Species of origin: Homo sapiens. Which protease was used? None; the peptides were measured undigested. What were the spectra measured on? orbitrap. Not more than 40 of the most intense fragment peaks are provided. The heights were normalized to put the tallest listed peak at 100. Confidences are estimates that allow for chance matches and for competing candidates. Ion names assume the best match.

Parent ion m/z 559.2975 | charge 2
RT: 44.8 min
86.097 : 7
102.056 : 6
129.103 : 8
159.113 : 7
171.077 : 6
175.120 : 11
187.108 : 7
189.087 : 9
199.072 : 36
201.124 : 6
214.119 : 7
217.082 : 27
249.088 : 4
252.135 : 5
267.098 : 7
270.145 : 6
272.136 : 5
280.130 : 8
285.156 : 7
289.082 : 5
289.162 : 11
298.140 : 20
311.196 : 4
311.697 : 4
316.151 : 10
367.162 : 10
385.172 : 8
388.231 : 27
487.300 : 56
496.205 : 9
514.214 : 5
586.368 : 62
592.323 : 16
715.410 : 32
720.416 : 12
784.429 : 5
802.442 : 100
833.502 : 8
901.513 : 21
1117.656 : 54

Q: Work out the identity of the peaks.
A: y1 175.120; y2 289.162; y3 388.231; y4 487.300; y5 586.368; y6 715.410; y7 802.442; y8 901.513; b2 217.082; b3 316.151; y2-17 272.136; y7-18 784.429; b2-18 199.072; b3-18 298.140; b4-18 385.172; b5-18 514.214; a1 102.056; a2 189.087; int(SV-28) 159.113; int(SV) 187.108; int(VN) 214.119

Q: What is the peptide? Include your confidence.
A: ESVSEVVVNR (almost certain, 99%)

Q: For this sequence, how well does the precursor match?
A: Calc. m/z 559.2960, error +2.6 ppm.

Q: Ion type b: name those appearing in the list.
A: b2 and b3.

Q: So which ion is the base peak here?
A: m/z 802.442 is identified as y7, representing the last 7 residues (SEVVVNR), charge 1+.

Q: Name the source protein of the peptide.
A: DNA-directed RNA polymerase, mitochondrial (POLRMT, O00411), residues 76 to 85.